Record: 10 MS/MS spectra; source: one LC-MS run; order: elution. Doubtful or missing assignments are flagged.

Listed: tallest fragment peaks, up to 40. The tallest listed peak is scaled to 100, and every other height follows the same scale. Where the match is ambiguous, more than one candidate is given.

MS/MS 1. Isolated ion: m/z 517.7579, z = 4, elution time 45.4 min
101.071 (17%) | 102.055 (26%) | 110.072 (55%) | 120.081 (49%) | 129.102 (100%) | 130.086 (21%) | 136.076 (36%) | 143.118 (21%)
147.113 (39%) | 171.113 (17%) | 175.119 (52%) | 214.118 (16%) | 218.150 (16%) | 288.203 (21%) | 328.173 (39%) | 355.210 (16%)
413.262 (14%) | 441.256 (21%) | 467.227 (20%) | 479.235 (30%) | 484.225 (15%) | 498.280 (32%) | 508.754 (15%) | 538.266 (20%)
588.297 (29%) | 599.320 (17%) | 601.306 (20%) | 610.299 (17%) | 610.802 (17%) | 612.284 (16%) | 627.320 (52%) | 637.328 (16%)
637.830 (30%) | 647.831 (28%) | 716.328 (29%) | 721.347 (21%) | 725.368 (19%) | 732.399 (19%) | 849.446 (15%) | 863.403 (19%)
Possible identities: unidentified

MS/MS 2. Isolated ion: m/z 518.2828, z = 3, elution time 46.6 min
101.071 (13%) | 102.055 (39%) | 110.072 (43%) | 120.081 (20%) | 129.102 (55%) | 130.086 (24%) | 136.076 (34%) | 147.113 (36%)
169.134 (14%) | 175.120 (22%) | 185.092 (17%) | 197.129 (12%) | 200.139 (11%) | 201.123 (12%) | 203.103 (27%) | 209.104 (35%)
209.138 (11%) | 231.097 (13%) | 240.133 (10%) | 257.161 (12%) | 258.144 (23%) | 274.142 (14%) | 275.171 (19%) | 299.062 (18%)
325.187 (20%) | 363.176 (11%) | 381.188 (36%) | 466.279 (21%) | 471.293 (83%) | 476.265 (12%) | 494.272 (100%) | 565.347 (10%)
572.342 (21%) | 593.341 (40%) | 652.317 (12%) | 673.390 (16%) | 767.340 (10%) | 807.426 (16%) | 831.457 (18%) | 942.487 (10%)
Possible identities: unknown

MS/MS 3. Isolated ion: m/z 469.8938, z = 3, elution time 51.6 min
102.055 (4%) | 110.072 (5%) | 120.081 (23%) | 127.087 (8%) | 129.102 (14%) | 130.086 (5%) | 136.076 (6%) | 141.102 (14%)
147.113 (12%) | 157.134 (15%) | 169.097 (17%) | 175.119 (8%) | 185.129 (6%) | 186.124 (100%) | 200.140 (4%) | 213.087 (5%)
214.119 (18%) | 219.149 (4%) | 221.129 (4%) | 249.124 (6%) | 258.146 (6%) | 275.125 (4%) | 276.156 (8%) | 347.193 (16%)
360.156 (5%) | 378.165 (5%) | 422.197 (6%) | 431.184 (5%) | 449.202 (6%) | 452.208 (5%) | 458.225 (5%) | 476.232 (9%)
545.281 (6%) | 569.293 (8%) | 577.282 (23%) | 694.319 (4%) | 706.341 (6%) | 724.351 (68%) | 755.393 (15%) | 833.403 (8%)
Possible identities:
1. IDMVAHYTEAEK picked at isotope +1: 90%
Monoisotopic mass: 1405.6548 Da | Share of listed intensity explained: 24%
Labelled peaks: immonium E = 102.055, immonium H = 110.072, y1-H2O = 129.102, y1-NH3 = 130.086, immonium Y = 136.076, y1 = 147.113, y2-H2O = 258.146, y2 = 276.156, y3 = 347.193, b3 = 360.156, y4-H2O = 458.225, y4 = 476.232, y5 = 577.282

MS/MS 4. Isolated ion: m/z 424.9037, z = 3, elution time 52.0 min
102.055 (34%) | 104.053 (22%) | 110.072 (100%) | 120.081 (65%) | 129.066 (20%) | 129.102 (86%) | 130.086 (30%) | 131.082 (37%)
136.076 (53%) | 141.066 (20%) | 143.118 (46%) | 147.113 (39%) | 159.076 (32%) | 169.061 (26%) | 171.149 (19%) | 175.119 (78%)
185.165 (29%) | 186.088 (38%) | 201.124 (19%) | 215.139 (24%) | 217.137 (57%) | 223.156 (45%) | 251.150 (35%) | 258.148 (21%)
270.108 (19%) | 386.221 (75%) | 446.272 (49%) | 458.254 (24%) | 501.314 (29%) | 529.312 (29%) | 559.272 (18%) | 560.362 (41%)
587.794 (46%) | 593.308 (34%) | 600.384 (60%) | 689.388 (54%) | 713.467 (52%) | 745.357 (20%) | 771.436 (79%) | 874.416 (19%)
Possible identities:
1. SGLMIPE(me)KAQGK: 25%
2. SGLMIPEK(me)AQGK: 10%
Too few site-determining ions to place the modification firmly.
Labelled peaks under the best match: immonium M = 104.053, y1-H2O = 129.102, y1-NH3 = 130.086, y1 = 147.113, b3 = 258.148, y7(2+) = 386.221, y7 = 771.436

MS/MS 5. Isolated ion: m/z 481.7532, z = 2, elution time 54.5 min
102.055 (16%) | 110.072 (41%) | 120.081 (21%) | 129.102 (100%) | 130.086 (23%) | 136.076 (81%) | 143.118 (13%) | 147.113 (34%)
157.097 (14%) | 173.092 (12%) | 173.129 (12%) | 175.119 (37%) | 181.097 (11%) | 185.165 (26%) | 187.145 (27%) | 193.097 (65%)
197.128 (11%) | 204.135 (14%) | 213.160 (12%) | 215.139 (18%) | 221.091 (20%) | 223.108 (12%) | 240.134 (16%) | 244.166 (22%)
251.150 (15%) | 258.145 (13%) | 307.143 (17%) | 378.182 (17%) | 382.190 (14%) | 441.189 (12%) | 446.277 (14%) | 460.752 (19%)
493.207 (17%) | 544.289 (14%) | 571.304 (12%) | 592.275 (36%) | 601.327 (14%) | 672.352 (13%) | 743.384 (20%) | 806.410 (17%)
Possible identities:
1. GVTLVDAC(cam)K: 99%
Monoisotopic mass: 961.4903 Da | Precursor error: +1.6 ppm | Share of listed intensity explained: 33% | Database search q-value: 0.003
Labelled peaks: a2 = 129.102, y1-NH3 = 130.086, y1 = 147.113, b2 = 157.097, b3-H2O = 240.134, b3 = 258.145, y2 = 307.143, y3 = 378.182, y4 = 493.207, y5 = 592.275, y7 = 806.410

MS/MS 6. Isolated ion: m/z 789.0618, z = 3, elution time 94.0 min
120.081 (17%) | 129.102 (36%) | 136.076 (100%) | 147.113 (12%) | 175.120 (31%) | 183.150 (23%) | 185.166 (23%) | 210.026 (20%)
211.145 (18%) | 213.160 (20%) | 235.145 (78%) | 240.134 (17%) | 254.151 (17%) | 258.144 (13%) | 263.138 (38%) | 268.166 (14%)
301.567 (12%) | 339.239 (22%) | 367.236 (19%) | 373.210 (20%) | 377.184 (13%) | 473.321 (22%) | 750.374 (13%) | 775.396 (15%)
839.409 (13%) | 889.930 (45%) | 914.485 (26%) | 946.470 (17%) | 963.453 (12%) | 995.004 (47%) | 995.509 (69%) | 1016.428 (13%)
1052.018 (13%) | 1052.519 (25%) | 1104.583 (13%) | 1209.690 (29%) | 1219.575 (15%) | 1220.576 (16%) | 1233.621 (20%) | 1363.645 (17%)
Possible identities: not identified

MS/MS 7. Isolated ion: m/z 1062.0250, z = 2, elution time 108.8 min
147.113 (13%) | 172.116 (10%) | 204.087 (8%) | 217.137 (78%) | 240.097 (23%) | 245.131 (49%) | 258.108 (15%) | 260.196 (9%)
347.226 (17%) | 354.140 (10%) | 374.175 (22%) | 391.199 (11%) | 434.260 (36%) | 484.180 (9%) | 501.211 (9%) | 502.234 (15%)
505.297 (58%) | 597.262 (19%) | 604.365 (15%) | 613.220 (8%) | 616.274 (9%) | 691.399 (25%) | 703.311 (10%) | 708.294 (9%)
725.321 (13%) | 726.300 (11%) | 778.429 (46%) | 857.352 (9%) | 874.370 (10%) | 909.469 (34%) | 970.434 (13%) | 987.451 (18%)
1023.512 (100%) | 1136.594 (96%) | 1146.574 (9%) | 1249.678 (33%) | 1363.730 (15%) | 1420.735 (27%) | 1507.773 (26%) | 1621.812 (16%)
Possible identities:
1. M(ox)ITHNSGNIINMSSVASSIK picked at isotope +3: 60%
2. MITH(ox)NSGNIINMSSVASSIK picked at isotope +3: 35%
Too few site-determining ions to place the modification firmly.
Labelled peaks under the best match: y1 = 147.113, y2 = 260.196, y3 = 347.226, y4 = 434.260, y5 = 505.297, y6 = 604.365, y7 = 691.399, y8 = 778.429, y9 = 909.469, y10 = 1023.512, y11 = 1136.594, y12 = 1249.678, y13 = 1363.730, y14 = 1420.735, y15 = 1507.773, y16 = 1621.812

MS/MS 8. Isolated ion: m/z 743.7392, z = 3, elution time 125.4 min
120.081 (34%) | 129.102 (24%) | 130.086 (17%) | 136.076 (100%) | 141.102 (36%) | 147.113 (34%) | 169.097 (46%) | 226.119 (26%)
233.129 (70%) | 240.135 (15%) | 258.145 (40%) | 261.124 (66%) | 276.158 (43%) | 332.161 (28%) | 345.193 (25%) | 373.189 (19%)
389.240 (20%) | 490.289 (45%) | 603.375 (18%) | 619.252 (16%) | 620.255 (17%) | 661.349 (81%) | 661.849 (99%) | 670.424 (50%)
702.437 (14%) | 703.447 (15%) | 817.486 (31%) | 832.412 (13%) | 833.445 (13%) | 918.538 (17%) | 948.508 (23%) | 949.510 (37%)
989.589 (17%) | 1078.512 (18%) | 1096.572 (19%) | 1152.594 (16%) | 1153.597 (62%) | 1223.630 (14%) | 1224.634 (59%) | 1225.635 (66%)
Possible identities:
1. LN(deam)SVHFQQTALATFPLALTR: 45%
2. LNSVHFQQ(deam)TALATFPLALTR: 5%
3. LNSVHFQ(deam)QTALATFPLALTR: 5%
Labelled peaks under the best match: immonium F = 120.081, y6 = 670.424, y7 = 817.486, y8 = 918.538, y9 = 989.589

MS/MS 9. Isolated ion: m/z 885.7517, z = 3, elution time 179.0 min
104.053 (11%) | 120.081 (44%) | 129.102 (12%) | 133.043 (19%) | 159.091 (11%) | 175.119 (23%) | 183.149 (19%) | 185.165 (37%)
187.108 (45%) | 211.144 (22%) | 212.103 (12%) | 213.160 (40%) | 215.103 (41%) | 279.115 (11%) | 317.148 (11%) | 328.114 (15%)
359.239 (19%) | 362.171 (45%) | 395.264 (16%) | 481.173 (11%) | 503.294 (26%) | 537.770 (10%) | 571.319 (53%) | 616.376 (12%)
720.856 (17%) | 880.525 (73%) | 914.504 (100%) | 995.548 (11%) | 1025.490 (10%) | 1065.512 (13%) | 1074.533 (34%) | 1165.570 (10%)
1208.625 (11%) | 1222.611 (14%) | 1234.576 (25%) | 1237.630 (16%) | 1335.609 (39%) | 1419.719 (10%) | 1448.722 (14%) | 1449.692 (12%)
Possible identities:
1. DVFMSDPILGMITC(cam)C(cam)PSNLGTGLR picked at isotope +1: 90%
Monoisotopic mass: 2653.2372 Da | Share of listed intensity explained: 55% | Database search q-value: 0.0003
Labelled peaks: immonium M = 104.053, immonium F = 120.081, immonium C(cam) = 133.043, y1 = 175.119, int. PI-CO = 183.149, a2 = 187.108, int. PI = 211.144, b2 = 215.103, int. FM = 279.115, b3 = 362.171, int. FMSD = 481.173, y5 = 503.294, y10(2+) = 537.770, y6 = 616.376, y9 = 914.504, y10 = 1074.533, y11 = 1234.576, y12 = 1335.609

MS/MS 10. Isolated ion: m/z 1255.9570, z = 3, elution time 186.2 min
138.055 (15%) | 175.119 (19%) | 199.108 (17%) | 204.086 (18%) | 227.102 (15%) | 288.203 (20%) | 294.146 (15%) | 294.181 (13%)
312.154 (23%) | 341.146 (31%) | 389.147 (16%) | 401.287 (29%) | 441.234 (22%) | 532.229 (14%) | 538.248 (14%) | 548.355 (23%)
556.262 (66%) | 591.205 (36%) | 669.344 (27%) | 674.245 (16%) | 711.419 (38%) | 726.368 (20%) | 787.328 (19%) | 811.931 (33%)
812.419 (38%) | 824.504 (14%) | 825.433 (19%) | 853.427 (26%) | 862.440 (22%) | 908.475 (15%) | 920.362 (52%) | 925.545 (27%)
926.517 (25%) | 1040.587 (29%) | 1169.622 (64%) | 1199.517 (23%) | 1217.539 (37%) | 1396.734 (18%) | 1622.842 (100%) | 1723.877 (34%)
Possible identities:
1. ETVSDC(cam)LDPSLPTLEDLGVTPENIEDTIYFLLR picked at isotope +1: 90%
Monoisotopic mass: 3763.8390 Da | Share of listed intensity explained: 79% | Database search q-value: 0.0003
Labelled peaks: y1 = 175.119, int. PT = 199.108, int. PE = 227.102, y2 = 288.203, b3-H2O = 312.154, int. PEN = 341.146, int. DC(cam)L = 389.147, y3 = 401.287, int. PTLE = 441.234, b5 = 532.229, y4 = 548.355, int. PTLED = 556.262, int. PTLEDL = 669.344, b6-H2O = 674.245, y5 = 711.419, b7-H2O = 787.328, y13(2+) = 811.931, y6 = 824.504, y14-H2O(2+) = 853.427, y14(2+) = 862.440, b8 = 920.362, y7 = 925.545, y8 = 1040.587, y9 = 1169.622, b11-H2O = 1199.517, b11 = 1217.539, y11 = 1396.734, y13 = 1622.842, y14 = 1723.877

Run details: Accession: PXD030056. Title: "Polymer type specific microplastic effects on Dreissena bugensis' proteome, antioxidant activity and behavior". organism=Dreissena rostriformis bugensis. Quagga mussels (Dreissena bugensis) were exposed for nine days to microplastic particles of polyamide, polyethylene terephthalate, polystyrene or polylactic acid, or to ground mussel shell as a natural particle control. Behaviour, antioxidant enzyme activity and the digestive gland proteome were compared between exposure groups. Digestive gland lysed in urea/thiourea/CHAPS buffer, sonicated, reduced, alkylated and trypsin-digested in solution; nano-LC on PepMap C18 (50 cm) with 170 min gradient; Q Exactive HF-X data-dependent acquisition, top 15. Experimental condition: material: digestive gland. The protease here was trypsin. Instrument | Q Exactive HF-X.